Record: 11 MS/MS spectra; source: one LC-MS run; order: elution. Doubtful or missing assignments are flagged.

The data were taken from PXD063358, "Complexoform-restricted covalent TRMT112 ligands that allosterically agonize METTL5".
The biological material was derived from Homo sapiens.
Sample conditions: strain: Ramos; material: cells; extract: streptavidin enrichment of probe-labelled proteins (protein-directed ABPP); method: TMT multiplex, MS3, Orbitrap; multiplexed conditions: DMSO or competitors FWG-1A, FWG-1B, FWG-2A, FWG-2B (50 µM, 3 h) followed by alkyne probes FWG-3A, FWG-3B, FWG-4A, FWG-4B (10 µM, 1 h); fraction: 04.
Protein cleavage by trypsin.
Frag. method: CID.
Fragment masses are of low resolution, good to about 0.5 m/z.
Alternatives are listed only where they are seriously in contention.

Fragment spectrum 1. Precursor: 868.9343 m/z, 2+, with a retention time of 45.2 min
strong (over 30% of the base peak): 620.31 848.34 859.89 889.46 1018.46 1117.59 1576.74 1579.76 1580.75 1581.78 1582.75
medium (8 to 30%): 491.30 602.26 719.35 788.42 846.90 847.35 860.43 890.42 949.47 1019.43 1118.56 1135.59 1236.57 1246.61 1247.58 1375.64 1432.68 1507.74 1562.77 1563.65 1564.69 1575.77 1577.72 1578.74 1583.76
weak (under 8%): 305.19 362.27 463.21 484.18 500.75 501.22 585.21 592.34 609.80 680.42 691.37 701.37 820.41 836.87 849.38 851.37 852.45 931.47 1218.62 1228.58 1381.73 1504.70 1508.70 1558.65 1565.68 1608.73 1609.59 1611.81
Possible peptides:
#1 [TMTpro]-GQ[Deamidated]EVETSVTYYR 0.99
Modifications: a TMTpro tag on the N-terminus and deamidation on Q2
Matched intensity: 44%
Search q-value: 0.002
Neutral mass: 1735.854 Da
Stretches of unproven order: S7-V8
Marked peaks: 501.22 [y3], 602.26 [y4], 788.42 [y6], 889.46 [y7], 1018.46 [y8], 1117.59 [y9], 1246.61 [y10], 1375.64 [y11], 362.27 [b1], 491.30 [b2], 620.31 [b3], 719.35 [b4], 848.34 [b5], 949.47 [b6], 1135.59 [b8], 1236.57 [b9], 1562.77 [b11], 484.18 [y3-NH3], 585.21 [y4-NH3], 500.75 [y8-H2O++], 1228.58 [y10-H2O], 931.47 [b6-H2O], 1218.62 [b9-H2O], 1381.73 [b10-H2O], 463.21 [a2], 592.34 [a3], 691.37 [a4], 820.41 [a5], 859.89 [prec-H2O++], 849.38 [b5 iso1], 890.42 [y7 iso1], 1019.43 [y8 iso1], 1247.58 [y10 iso1], 1563.65 [b11 iso1]

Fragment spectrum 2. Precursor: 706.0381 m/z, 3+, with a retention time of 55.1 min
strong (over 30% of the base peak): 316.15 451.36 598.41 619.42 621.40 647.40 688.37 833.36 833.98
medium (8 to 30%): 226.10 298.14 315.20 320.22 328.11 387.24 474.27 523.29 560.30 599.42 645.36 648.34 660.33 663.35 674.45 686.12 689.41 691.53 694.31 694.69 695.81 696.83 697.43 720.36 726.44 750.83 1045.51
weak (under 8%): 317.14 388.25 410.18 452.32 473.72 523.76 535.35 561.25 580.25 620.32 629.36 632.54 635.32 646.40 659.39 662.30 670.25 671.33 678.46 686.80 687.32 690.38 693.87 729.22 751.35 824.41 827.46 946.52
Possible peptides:
#1 [TMTpro]-TEQGPQ[Deamidated]VDETQFK[TMTpro] 0.95
Modifications: a TMTpro tag on the N-terminus, deamidation on Q6 and a TMTpro tag on K13
Matched intensity: 31%
Neutral mass: 2115.092 Da
Stretches of unproven order: T1-E2, P5-Q6, D8-E9
Marked peaks: 451.36 [y1], 226.10 [y1++], 598.41 [y2], 726.44 [y3], 827.46 [y4], 535.35 [b2], 663.35 [b3], 720.36 [b4], 946.52 [b6], 473.72 [b6++], 1045.51 [b7], 523.29 [b7++], 695.81 [b10++], 833.36 [b12++], 686.80 [b10-H2O++], 750.83 [b11-H2O++], 824.41 [b12-H2O++], 635.32 [a3], 645.36 [b3-H2O or b9++], 452.32 [y1 iso1], 599.42 [y2 iso1]

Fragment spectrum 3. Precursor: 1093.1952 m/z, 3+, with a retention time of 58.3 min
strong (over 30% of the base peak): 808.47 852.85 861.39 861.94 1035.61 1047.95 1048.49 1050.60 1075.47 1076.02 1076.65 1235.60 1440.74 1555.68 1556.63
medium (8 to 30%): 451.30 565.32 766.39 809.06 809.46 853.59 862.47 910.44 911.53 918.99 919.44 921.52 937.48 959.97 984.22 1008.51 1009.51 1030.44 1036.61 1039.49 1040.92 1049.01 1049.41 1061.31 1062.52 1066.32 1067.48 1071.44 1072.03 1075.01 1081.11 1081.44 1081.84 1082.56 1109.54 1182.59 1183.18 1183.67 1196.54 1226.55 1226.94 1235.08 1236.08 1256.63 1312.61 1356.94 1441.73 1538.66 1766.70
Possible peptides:
#1 [TMTpro]-SSSSLGNATSDEDPNTNIM[Oxidation]NINENK[TMTpro] as its M+1 isotope 0.95
Modifications: a TMTpro tag on the N-terminus, oxidation on M19 and a TMTpro tag on K25
Matched intensity: 47%
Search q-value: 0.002
Neutral mass: 3276.564 Da (M+1 peak)
Stretches of unproven order: S1-S4, G6-N7, D11-E12, P14-N15, T16-I18, N22-E23
Marked peaks: 451.30 [y1], 565.32 [y2], 808.47 [y4], 921.52 [y5], 1035.61 [y6], 1182.59 [y7], 861.39 [y12++], 918.99 [y13++], 1040.92 [y15++], 1312.61 [y21++], 766.39 [b5], 937.48 [b7], 1008.51 [b8], 1109.54 [b9], 1196.54 [b10], 1440.74 [b12], 1555.68 [b13], 1766.70 [b15], 1047.95 [b18++], 1235.08 [b21++], 1356.94 [b23++], 1075.47 [y16-H2O++], 1538.66 [b13-NH3], 1009.51 [b8 iso1], 1036.61 [y6 iso1], 1441.73 [b12 iso1], 1556.63 [b13 iso1]

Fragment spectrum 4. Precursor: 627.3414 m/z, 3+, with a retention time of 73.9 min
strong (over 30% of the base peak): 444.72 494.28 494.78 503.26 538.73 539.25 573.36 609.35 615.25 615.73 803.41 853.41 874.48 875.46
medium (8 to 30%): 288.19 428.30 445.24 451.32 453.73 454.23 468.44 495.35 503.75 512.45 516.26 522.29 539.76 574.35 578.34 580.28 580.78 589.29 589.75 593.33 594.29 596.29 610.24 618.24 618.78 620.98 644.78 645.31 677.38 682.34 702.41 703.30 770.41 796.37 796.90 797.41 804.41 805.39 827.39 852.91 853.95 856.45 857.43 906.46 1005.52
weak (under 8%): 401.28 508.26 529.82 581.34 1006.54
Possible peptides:
#1 [TMTpro]-DASVQTVATEGDLLR as its M+1 isotope 0.99
Modifications: a TMTpro tag on the N-terminus
Matched intensity: 45%
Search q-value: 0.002
Neutral mass: 1879.002 Da (M+1 peak)
Stretches of unproven order: D1-S3, Q5-T6
Marked peaks: 288.19 [y2], 401.28 [y3], 516.26 [y4], 573.36 [y5], 702.41 [y6], 803.41 [y7], 874.48 [y8], 578.34 [b3], 677.38 [b4], 906.46 [b6], 1005.52 [b7], 503.26 [b7++], 538.73 [b8++], 589.29 [b9++], 682.34 [b11++], 796.37 [b13++], 853.41 [b14++], 494.28 [b7-H2O++], 529.82 [b8-H2O++], 574.35 [y5 iso1], 703.30 [y6 iso1], 804.41 [y7 iso1], 875.46 [y8 iso1], 1006.54 [b7 iso1]

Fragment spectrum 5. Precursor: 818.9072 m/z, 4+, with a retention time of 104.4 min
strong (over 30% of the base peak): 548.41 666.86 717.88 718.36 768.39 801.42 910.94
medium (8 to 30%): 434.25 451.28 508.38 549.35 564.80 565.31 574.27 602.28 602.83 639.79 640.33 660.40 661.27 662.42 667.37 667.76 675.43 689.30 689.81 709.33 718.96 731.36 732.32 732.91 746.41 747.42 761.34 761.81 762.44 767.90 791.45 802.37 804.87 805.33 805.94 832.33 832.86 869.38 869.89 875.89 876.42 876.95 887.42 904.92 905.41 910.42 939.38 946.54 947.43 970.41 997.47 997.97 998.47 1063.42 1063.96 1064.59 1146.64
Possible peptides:
#1 [TMTpro]-EAGIAAESLGEMAESSGVSEEAAENPK[TMTpro] as its M+1 isotope 0.99
Modifications: a TMTpro tag on the N-terminus and a TMTpro tag on K27
Matched intensity: 40%
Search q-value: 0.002
Neutral mass: 3271.600 Da (M+1 peak)
Stretches of unproven order: A2-I4, A6-E7, S8-L9, G10-E11, G17-V18, S19-A23
Marked peaks: 451.28 [y1], 548.41 [y2], 662.42 [y3], 791.45 [y4], 717.88 [y11++], 804.87 [y13++], 869.38 [y14++], 904.92 [y15++], 970.41 [y16++], 1063.42 [y18++], 434.25 [b1], 675.43 [b4], 746.41 [b5], 946.54 [b7], 1146.64 [b9], 666.86 [b11++], 767.90 [b13++], 875.89 [b15++], 997.47 [b18++], 549.35 [y2 iso1], 747.42 [b5 iso1], 947.43 [b7 iso1]

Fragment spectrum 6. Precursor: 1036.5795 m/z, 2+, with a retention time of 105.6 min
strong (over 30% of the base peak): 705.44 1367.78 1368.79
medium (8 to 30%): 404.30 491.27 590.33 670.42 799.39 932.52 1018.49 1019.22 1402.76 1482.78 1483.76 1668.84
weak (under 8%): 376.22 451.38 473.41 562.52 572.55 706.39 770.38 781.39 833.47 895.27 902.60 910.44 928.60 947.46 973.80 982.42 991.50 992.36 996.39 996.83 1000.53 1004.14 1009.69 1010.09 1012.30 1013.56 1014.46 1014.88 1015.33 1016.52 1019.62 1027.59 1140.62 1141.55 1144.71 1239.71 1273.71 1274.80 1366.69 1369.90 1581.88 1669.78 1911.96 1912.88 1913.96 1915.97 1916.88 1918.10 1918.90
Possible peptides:
#1 [TMTpro]-VSVN[Deamidated]GAVVLEEPVGELR 0.99
Modifications: a TMTpro tag on the N-terminus and deamidation on N4
Matched intensity: 70%
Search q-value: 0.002
Neutral mass: 2071.144 Da
Stretches of unproven order: G5-A6, V8-L9, P12-R17
Marked peaks: 670.42 [y6], 799.39 [y7], 928.60 [y8], 1140.62 [y10], 1239.71 [y11], 1367.78 [y13], 1482.78 [y14], 1668.84 [y16], 404.30 [b1], 491.27 [b2], 590.33 [b3], 705.44 [b4], 833.47 [b6], 932.52 [b7], 1144.71 [b9], 1273.71 [b10], 1402.76 [b11], 781.39 [y7-H2O], 910.44 [y8-H2O], 473.41 [b2-H2O], 1013.56 [b8-H2O], 376.22 [a1], 1027.59 [prec-H2O++], 706.39 [b4 iso1], 1141.55 [y10 iso1], 1274.80 [b10 iso1], 1368.79 [y13 iso1], 1483.76 [y14 iso1], 1669.78 [y16 iso1]

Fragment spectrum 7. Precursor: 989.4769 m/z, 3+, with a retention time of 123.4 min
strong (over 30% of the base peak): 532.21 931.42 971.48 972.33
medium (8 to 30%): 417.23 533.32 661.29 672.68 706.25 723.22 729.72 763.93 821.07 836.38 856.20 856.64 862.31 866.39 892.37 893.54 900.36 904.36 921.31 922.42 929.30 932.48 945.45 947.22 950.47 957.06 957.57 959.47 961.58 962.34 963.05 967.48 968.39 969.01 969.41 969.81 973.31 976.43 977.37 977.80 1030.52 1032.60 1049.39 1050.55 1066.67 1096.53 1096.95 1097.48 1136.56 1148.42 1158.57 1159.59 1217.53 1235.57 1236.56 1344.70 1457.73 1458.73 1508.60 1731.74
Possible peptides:
#1 [TMTpro]-VDPDAEVQGEIC[Carbamidomethyl]LSVQM[Oxidation]LEDGQGR as its M+1 isotope 0.99
Modifications: a TMTpro tag on the N-terminus, carbamidomethylation on C12 and oxidation on M17
Matched intensity: 41%
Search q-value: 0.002
Neutral mass: 2965.409 Da (M+1 peak)
Stretches of unproven order: V1-E6, G9-E10, C12-L13, G21-R24
Marked peaks: 417.23 [y4], 532.21 [y5], 661.29 [y6], 921.31 [y8], 1049.39 [y9], 1148.42 [y10], 1235.57 [y11], 1508.60 [y13], 968.39 [y17++], 931.42 [b6], 1030.52 [b7], 1158.57 [b8], 1344.70 [b10], 1457.73 [b11], 866.39 [b13++], 1096.53 [b17++], 904.36 [y16++ or y8-NH3], 959.47 [b15++ or y17-H2O++], 1217.53 [b19++ or y11-H2O], 533.32 [y5 iso1], 922.42 [y8 iso1], 932.48 [b6 iso1], 1050.55 [y9 iso1], 1159.59 [b8 iso1], 1458.73 [b11 iso1]

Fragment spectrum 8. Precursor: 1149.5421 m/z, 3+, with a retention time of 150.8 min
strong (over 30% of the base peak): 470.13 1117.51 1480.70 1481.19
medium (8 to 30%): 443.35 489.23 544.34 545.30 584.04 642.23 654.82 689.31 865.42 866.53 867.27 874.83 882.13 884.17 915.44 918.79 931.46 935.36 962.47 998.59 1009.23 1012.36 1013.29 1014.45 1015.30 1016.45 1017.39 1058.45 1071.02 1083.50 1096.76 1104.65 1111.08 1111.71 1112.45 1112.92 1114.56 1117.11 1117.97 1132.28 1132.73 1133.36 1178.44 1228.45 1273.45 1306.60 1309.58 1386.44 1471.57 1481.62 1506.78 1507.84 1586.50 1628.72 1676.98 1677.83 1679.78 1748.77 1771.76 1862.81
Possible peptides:
#1 [TMTpro]-AIPELDAYEAEGLALDDEDVEELTAS[Phospho]QR 0.75
#2 [TMTpro]-AIPELDAYEAEGLALDDEDVEELT[Phospho]ASQR 0.15
Localization is not certain.
Neutral mass: 3445.604 Da
Marked peaks for the first candidate: 470.13 [y3], 642.23 [y5], 884.17 [y7], 1013.29 [y8], 1112.45 [y9], 1471.57 [y12], 1586.50 [y13], 1071.02 [y19++], 489.23 [b2], 1306.60 [b9], 1506.78 [b11], 1676.98 [b13], 874.83 [b14++], 931.46 [b15++], 544.34 [y5-H3PO4], 867.27 [y7-NH3], 915.44 [y8-H3PO4], 865.42 [b14-H2O++], 1480.70 [b25-H2O++], 1014.45 [b7 or y9-H3PO4], 1117.11 [prec-H3PO4+++], 1507.84 [b11 iso1]

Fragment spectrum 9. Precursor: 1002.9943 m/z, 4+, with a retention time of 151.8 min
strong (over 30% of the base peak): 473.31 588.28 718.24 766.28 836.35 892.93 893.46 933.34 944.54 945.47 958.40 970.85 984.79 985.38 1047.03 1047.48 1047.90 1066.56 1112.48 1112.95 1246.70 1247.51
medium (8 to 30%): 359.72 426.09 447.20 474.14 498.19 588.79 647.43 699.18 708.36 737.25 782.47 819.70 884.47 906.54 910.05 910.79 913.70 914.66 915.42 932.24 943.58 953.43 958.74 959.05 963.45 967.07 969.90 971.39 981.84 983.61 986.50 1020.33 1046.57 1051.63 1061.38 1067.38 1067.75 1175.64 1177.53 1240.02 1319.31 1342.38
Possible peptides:
#1 [TMTpro]-AAPLEEMEAPAADAIMSPEEELDGYEPEPLGK[TMTpro] as its M+1 isotope 0.90
Modifications: a TMTpro tag on the N-terminus and a TMTpro tag on K32
Matched intensity: 28%
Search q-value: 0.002
Neutral mass: 4007.948 Da (M+1 peak)
Stretches of unproven order: A1-A2, P3-M7, P10-I15, S17-D23, G24-E26, P27-E28, P29-K32
Marked peaks: 718.24 [y4], 359.72 [y4++], 944.54 [y6], 647.43 [y9++], 1047.03 [y16++], 1112.48 [y17++], 447.20 [b2], 1046.57 [b7], 1175.64 [b8], 1246.70 [b9], 958.40 [b16++], 945.47 [y6 iso1], 1247.51 [b9 iso1]

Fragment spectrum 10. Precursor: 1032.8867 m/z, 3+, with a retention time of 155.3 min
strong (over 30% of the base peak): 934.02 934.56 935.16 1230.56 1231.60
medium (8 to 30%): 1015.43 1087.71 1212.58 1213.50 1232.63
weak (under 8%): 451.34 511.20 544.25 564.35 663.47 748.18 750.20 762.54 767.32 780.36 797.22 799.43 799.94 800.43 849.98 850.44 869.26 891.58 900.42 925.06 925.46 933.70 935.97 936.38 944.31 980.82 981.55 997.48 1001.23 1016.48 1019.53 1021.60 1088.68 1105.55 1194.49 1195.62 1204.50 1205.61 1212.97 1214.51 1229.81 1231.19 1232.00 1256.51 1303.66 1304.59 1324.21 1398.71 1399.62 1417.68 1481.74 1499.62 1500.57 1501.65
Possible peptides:
#1 TFITSDFM[Oxidation]TGIPATPGNEIPVEVVLK[TMTpro] 0.90
Modifications: oxidation on M8 and a TMTpro tag on K26
Matched intensity: 38%
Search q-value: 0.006
Neutral mass: 3095.638 Da
Stretches of unproven order: T1-I11, P12-A13, P15-I19, P20-V21
Marked peaks: 451.34 [y1], 564.35 [y2], 663.47 [y3], 762.54 [y4], 891.58 [y5], 1087.71 [y7], 849.98 [y13++], 934.02 [y15++], 1230.56 [b11], 1398.71 [b13], 1499.62 [b14], 1212.58 [b11-H2O], 1088.68 [y7 iso1], 1399.62 [b13 iso1], 1500.57 [b14 iso1]

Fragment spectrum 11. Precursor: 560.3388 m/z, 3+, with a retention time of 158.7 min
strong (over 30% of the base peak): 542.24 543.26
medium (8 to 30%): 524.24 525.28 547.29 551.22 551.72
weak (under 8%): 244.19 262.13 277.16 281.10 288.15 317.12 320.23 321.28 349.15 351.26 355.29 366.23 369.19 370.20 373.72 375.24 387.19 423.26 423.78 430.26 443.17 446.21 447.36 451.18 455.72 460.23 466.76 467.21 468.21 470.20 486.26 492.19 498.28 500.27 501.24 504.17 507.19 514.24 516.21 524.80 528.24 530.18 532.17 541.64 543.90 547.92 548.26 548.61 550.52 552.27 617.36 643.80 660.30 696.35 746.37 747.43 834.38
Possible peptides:
#1 [TMTpro]-ISQIVSSITASLR 0.90
Modifications: a TMTpro tag on the N-terminus
Matched intensity: 11%
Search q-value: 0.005
Neutral mass: 1677.995 Da
Stretches of unproven order: I1-Q3, L12-R13
Marked peaks: 288.15 [y2], 375.24 [y3], 446.21 [y4], 547.29 [y5], 660.30 [y6], 834.38 [y8], 524.24 [y10++], 746.37 [b4]